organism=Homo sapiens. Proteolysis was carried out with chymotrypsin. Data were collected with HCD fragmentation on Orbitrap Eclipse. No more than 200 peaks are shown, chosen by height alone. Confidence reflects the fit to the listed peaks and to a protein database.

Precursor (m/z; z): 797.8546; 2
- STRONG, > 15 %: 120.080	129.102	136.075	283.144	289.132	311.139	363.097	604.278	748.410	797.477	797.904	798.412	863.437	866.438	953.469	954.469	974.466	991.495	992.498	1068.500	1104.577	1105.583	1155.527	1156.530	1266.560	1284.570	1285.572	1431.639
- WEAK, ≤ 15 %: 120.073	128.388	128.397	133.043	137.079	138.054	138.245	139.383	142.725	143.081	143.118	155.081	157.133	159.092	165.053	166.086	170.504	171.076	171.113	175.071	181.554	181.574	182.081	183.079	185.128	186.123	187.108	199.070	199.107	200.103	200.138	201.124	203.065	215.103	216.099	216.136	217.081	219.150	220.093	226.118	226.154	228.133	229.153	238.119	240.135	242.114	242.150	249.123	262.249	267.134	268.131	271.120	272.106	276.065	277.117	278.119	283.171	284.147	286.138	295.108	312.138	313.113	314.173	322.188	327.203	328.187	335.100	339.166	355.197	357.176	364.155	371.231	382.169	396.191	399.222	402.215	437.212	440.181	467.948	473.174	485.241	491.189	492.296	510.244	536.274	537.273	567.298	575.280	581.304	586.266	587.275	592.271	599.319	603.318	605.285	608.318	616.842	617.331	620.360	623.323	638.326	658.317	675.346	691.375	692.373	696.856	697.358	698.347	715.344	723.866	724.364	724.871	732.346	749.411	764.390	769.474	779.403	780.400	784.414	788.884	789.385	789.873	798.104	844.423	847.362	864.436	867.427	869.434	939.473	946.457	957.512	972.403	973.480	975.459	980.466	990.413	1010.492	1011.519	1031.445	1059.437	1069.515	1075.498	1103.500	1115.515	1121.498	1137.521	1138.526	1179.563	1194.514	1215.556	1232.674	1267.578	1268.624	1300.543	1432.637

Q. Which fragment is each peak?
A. 182.081 = y1 | 536.274 = y5 | 692.373 = y6 | 779.403 = y7 | 866.438 = y8 | 953.469 = y9 | 1068.500 = y10 | 1155.527 = y11 | 1284.570 = y12 | 1431.639 = y13 | 311.139 = b2 | 440.181 = b3 | 1059.437 = b9 | 1300.543 = b12 | 675.346 = y6-NH3 | 1137.521 = y11-H2O | 1266.560 = y12-H2O | 283.144 = a2 | 1031.445 = a9 | 143.118 = GL-CO internal | 171.113 = GL internal | 175.071 = SS internal | 199.070 = ES-H2O internal | 203.065 = SD internal | 217.081 = ES internal | 242.114 = PSG internal | 249.123 = FE-CO internal | 277.117 = FE internal | 355.197 = PSGL internal | 120.080 = imm(F) | 136.075 = imm(Y) | 137.079 = imm(Y) M+1 | 278.119 = FE internal M+1 | 284.147 = a2 M+1 | 537.273 = y5 M+1 | 780.400 = y7 M+1 | 954.469 = y9 M+1 | 1138.526 = y11-H2O M+1 | 1156.530 = y11 M+1 | 1285.572 = y12 M+1 | 1432.637 = y13 M+1

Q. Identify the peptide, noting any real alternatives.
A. YFESDSSSRPSGLY
Match confidence: firm
Also possible: nothing close

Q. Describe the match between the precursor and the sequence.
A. The theoretical m/z is 797.8546, which gives an error of 0.0 ppm.

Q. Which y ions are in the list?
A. y1, y5, y6, y7, y8, y9, y10, y11, y12 and y13.

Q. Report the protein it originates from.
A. Ras-specific guanine nucleotide-releasing factor 1 (RASGRF1, Q13972), residues 53 to 66.

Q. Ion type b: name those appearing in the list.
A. b2, b3, b9 and b12.